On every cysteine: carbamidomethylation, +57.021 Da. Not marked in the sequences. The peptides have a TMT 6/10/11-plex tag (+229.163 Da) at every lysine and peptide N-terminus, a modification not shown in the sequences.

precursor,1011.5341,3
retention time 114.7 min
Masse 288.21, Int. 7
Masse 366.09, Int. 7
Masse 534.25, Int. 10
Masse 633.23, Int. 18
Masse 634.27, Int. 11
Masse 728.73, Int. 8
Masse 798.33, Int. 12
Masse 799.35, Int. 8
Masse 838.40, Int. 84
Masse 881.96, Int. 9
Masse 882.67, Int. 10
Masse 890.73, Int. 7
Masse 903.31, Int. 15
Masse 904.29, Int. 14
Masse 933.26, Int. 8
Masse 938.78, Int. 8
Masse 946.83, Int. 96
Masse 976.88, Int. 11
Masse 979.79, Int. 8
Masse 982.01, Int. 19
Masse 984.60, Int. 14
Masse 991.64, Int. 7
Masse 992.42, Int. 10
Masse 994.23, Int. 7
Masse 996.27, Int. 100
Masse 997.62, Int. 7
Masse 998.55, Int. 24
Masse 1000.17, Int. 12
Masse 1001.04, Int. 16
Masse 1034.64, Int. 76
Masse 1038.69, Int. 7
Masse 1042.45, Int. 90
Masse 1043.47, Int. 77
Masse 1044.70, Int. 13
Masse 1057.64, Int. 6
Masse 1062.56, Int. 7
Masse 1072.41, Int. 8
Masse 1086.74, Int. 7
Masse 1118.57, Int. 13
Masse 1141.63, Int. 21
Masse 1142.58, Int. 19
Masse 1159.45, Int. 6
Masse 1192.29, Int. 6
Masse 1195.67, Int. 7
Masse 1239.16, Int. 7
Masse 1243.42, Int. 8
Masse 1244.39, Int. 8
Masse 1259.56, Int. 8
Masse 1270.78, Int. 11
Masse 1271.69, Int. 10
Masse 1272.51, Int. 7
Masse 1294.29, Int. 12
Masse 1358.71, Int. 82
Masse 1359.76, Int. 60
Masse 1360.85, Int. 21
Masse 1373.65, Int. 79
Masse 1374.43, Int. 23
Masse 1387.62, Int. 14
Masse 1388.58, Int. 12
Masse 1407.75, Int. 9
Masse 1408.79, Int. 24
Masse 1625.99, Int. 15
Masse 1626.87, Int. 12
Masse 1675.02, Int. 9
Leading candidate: GCPPYVINLDPAVHEVPFPANIDIR, 90%
Mods: only the fixed ones
Share of listed intensity explained: 59%
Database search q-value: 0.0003
Neutral mass: 3031.580 Da
Order taken from the database: G1-V6, I7-L9, P11-V13, P17-F18, P19-N21, I22-D23, I24-R25
Assigned peaks:
Masse 288.21, Int. 7 (y(2))
Masse 366.09, Int. 7 (n/a)
Masse 534.25, Int. 10 (n/a)
Masse 633.23, Int. 18 (n/a)
Masse 634.27, Int. 11 (n/a)
Masse 728.73, Int. 8 (n/a)
Masse 798.33, Int. 12 (y(7) or y(21)(3+))
Masse 799.35, Int. 8 (n/a)
Masse 838.40, Int. 84 (y(15)(2+))
Masse 881.96, Int. 9 (b(14)(2+))
Masse 882.67, Int. 10 (n/a)
Masse 890.73, Int. 7 (n/a)
Masse 903.31, Int. 15 (b(6))
Masse 904.29, Int. 14 (n/a)
Masse 933.26, Int. 8 (n/a)
Masse 938.78, Int. 8 (n/a)
Masse 946.83, Int. 96 (b(15)(2+))
Masse 976.88, Int. 11 (n/a)
Masse 979.79, Int. 8 (n/a)
Masse 982.01, Int. 19 (n/a)
Masse 984.60, Int. 14 (n/a)
Masse 991.64, Int. 7 (n/a)
Masse 992.42, Int. 10 (n/a)
Masse 994.23, Int. 7 (n/a)
Masse 996.27, Int. 100 (b(16)(2+))
Masse 997.62, Int. 7 (n/a)
Masse 998.55, Int. 24 (b(7)-H2O)
Masse 1000.17, Int. 12 (y(18)-H2O(2+))
Masse 1001.04, Int. 16 (n/a)
Masse 1034.64, Int. 76 (n/a)
Masse 1038.69, Int. 7 (n/a)
Masse 1042.45, Int. 90 (y(9))
Masse 1043.47, Int. 77 (n/a)
Masse 1044.70, Int. 13 (n/a)
Masse 1057.64, Int. 6 (n/a)
Masse 1062.56, Int. 7 (n/a)
Masse 1072.41, Int. 8 (n/a)
Masse 1086.74, Int. 7 (n/a)
Masse 1118.57, Int. 13 (b(18)(2+))
Masse 1141.63, Int. 21 (y(10))
Masse 1142.58, Int. 19 (y(10)+i)
Masse 1159.45, Int. 6 (n/a)
Masse 1192.29, Int. 6 (n/a)
Masse 1195.67, Int. 7 (n/a)
Masse 1239.16, Int. 7 (n/a)
Masse 1243.42, Int. 8 (b(9))
Masse 1244.39, Int. 8 (n/a)
Masse 1259.56, Int. 8 (b(21)(2+))
Masse 1270.78, Int. 11 (y(11))
Masse 1271.69, Int. 10 (y(11)+i)
Masse 1272.51, Int. 7 (n/a)
Masse 1294.29, Int. 12 (n/a)
Masse 1358.71, Int. 82 (b(10))
Masse 1359.76, Int. 60 (b(10)+i)
Masse 1360.85, Int. 21 (n/a)
Masse 1373.65, Int. 79 (y(24)(2+) or b(23)(2+))
Masse 1374.43, Int. 23 (n/a)
Masse 1387.62, Int. 14 (n/a)
Masse 1388.58, Int. 12 (n/a)
Masse 1407.75, Int. 9 (y(12))
Masse 1408.79, Int. 24 (n/a)
Masse 1625.99, Int. 15 (b(13))
Masse 1626.87, Int. 12 (b(13)+i)
Masse 1675.02, Int. 9 (y(15))

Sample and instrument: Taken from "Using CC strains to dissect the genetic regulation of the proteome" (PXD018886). The sample was obtained from Mus musculus. Recorded for this sample: material: liver; strain: Collaborative Cross inbred strains (mixed); mixed: 10 Collaborative Cross mice of both sexes plus pooled reference channel. Peptides were produced with trypsin as the protease. Instrument: Orbitrap Fusion Lumos (fragmentation by CID). Expect fragment mass errors of up to 0.5 m/z.